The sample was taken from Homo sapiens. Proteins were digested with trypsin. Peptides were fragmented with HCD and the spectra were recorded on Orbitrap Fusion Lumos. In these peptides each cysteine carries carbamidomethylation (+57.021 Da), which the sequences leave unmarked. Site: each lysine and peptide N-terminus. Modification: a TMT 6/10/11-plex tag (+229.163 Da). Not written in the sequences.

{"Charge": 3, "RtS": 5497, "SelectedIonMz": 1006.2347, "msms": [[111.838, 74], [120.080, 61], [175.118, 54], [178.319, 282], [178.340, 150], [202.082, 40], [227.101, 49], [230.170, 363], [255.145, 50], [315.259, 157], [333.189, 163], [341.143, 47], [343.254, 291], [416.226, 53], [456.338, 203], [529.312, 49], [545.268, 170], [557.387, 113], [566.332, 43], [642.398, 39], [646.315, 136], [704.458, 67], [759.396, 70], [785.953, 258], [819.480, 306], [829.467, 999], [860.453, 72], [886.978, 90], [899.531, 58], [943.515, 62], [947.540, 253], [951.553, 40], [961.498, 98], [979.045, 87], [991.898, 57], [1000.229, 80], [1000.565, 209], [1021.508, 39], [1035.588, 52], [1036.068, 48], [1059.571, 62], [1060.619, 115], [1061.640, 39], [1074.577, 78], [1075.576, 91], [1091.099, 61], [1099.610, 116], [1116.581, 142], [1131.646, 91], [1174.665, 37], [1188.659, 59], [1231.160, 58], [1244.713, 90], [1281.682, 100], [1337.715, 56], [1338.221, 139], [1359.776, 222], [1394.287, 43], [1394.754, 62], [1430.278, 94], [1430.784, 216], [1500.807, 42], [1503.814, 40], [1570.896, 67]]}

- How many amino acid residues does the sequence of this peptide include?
  Residues: 24.

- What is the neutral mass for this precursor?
  (m/z − 1.00728) × 3 = 3015.682 Da.

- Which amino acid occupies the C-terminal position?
  R, that is, arginine.

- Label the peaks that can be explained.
  120.080 (F immonium); 175.118 (y1); 230.170 (tag ion); 255.145 (y2-NH3); 315.259 (a1); 343.254 (b1); 416.226 (y4); 456.338 (b2); 529.312 (y5); 557.387 (b3); 642.398 (y6); 704.458 (b4); 785.953 (y13++); 819.480 (b5); 829.467 (y14++); 886.978 (y15++); 899.531 (y9); 943.515 (y16++); 947.540 (b6); 979.045 (y17++); 1000.229 (precursor-H2O+++); 1000.565 (precursor-NH3+++); 1035.588 (y18++); 1059.571 (y10); 1060.619 (b7); 1091.099 (y19-NH3++); 1099.610 (y19++); 1116.581 (y11); 1131.646 (b8); 1244.713 (b19++); 1337.715 (y23++); 1338.221 (y23++ iso1); 1359.776 (b10); 1570.896 (y13)

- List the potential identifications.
  ILTFDQLALDSPKGCGTVLLSGPR (almost certain)

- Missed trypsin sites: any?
  1 missed: after K13.